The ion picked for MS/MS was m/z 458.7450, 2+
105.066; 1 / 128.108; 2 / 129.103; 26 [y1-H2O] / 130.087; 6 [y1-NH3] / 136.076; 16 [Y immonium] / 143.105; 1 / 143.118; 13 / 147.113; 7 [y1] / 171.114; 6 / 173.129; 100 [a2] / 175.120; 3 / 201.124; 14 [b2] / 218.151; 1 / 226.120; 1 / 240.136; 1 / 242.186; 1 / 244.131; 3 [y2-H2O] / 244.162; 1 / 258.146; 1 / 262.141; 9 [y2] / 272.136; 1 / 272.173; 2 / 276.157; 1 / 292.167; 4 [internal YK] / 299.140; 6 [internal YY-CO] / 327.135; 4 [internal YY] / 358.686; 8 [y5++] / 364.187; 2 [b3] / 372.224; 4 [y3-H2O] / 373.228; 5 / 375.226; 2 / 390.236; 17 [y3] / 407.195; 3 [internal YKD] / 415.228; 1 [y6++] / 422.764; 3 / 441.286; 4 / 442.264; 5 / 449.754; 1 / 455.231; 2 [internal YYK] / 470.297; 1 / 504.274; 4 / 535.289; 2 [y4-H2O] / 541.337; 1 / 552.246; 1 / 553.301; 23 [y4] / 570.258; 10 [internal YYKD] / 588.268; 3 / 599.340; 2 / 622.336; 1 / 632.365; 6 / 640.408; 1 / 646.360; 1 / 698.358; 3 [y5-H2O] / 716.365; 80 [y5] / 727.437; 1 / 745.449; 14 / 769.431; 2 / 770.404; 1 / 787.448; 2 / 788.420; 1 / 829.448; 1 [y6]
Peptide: SIYYKDK
Estimated confidence: very high, 99%
Lower-ranked matches: none in contention
Modified residues: none; Molecular formula: C43H65N9O13; Monoisotopic mass: 915.4702 Da; Intensity explained: 78%; Cleavages seen: 6 of 6; Organism: Methanococcus maripaludis; Neutral mass: 915.475 Da
Probable second peptide in the scan: AVLKEVEK/2 at m/z 458.28, with b2 171.114, y2 276.157, y3 375.226, b5 541.337, y5 632.365, b6 640.408, y6 745.449

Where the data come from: The study covers Nitratidesulfovibrio vulgaris str. Hildenborough and Methanococcus maripaludis S2. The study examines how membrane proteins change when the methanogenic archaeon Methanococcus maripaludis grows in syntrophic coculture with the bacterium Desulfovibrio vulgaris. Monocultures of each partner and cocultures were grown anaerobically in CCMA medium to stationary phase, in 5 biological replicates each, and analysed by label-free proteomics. Recorded for this sample: material: whole cells; medium: CCMA medium, anaerobic, 37 °C; time: stationary phase. The proteins underwent trypsin digestion. Mass spectrometer Orbitrap Exploris 480, fragmentation HCD.